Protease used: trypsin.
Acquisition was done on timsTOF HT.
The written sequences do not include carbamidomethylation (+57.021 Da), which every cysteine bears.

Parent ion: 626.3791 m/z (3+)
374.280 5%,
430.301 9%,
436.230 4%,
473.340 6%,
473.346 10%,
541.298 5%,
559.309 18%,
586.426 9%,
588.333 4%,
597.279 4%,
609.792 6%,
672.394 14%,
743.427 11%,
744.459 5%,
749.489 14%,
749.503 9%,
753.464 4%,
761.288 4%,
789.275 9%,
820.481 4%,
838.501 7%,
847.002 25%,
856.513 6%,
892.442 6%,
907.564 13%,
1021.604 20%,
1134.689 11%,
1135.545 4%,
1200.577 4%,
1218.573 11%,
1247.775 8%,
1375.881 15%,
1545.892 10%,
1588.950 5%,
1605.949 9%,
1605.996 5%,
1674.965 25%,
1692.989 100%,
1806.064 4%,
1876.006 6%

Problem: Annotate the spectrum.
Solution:
* 374.280 = y_3+ +KVK
* 473.346 = y_4+ +V
* 586.426 = y_5+ +I
* 749.489 = y_6+ +Y
* 907.564 = y_8+ +GT
* 1021.604 = y_9+ +N
* 1134.689 = y_10+ +I
* 1247.775 = y_11+ +L
* 1375.881 = y_12+ +K
* 1605.949 = y_14+ +TE
* 1692.989 = y_15+ +S
* 847.002 = y_15++
* 1806.064 = y_16+ +I
* 743.427 = b_7+
* 856.513 = b_8+ +I
* 744.459 = y_13-NH3++
* 1588.950 = y_14-NH3+
* 1674.965 = y_15-H2O+
* 838.501 = b_8-H2O+

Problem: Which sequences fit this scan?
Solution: AISTEKLINGTYIVKVK, probability 0.99

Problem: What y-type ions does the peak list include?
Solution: y3, y4, y5, y6, y8, y9, y10, y11, y12, y14, y15 and y16.

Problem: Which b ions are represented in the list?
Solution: b7 and b8.

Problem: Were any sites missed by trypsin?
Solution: Cleavage was missed after K6 and K15, for a total of 2.

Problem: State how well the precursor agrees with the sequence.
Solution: We calculate m/z 626.3751, so the error is +6.5 ppm.